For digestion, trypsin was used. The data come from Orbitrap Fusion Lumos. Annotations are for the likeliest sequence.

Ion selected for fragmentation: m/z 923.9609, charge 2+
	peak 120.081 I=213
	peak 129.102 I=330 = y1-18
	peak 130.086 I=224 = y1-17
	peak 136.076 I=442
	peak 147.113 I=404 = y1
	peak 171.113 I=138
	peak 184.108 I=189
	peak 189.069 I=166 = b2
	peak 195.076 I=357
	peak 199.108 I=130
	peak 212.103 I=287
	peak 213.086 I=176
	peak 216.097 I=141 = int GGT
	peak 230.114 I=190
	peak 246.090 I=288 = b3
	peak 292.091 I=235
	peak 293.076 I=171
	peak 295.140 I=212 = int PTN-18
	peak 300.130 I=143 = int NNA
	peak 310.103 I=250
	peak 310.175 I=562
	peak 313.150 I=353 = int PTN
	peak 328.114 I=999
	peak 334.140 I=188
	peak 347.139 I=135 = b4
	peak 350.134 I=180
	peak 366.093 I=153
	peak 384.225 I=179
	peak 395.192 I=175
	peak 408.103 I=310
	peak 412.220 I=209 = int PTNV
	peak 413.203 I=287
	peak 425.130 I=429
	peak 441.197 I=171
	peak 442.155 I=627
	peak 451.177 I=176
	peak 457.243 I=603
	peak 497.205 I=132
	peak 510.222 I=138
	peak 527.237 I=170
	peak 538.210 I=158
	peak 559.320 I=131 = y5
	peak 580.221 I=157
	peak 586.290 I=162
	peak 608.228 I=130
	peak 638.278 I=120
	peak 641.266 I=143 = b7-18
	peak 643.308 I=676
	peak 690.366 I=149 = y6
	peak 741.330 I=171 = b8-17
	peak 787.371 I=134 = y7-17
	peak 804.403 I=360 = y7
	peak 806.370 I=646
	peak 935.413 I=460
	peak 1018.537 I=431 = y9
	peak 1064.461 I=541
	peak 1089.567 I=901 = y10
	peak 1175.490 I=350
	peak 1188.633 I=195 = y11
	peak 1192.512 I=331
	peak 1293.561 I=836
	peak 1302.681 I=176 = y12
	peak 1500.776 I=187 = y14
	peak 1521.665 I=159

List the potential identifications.
  MGGTPTNVATLNMNNALK | 99%

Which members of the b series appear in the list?
b2, b3 and b4.

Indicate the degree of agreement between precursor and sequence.
The theoretical value, m/z 923.9611, yields a relative error of -0.2 ppm.

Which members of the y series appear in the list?
y1, y5, y6, y7, y9, y10, y11, y12 and y14.